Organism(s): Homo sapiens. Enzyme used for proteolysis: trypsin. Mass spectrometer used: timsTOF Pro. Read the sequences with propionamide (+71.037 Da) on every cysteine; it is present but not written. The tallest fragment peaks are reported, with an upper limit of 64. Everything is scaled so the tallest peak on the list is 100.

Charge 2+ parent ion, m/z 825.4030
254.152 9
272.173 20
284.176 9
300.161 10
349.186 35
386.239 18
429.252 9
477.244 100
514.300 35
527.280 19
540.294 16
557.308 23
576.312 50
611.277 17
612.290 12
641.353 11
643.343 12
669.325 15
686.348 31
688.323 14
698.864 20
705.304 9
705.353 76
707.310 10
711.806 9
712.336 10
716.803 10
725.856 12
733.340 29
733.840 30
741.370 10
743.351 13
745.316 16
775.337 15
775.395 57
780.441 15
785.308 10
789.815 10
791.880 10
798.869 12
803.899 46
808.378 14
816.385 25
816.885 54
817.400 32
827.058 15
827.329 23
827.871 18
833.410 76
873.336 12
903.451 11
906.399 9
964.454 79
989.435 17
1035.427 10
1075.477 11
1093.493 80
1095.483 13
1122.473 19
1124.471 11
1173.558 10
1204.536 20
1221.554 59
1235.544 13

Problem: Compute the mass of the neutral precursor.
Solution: Taking the proton mass 1.00728 off the m/z and then multiplying by 2 gives 1648.791 Da.

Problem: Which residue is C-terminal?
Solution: That is arginine (R).

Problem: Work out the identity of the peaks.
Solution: y3+ = 349.186 | y4+ = 477.244 | y5+ = 576.312 | y6+ = 705.353 | y7+ = 833.410 | y8+ = 964.454 | y9+ = 1093.493 | y10+ = 1221.554 | y10++ = 611.277 | y12++ = 733.340 | b4+ = 429.252 | b5+ = 557.308 | b6+ = 686.348 | b7+ = 817.400 | b10+ = 1173.558 | y6-NH3+ = 688.323 | y9-H2O+ = 1075.477 | y10-NH3+ = 1204.536 | b3-H2O+ = 254.152 | b6-NH3+ = 669.325 | prec-H2O++ = 816.385 | prec-NH3++ = 816.885 | y12++ isotope = 733.840

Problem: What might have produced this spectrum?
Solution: ALSR[Deamidated]QEMQEVQSSR [strong, 90%]

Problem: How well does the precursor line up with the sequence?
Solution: Expected m/z 825.3992; deviation +4.6 ppm.

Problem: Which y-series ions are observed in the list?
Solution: y3, y4, y5, y6, y7, y8, y9, y10 and y12.

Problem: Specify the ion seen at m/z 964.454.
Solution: m/z 964.454 is assigned as y8+, that is, the last 8 residues (MQEVQSSR), charge 1+.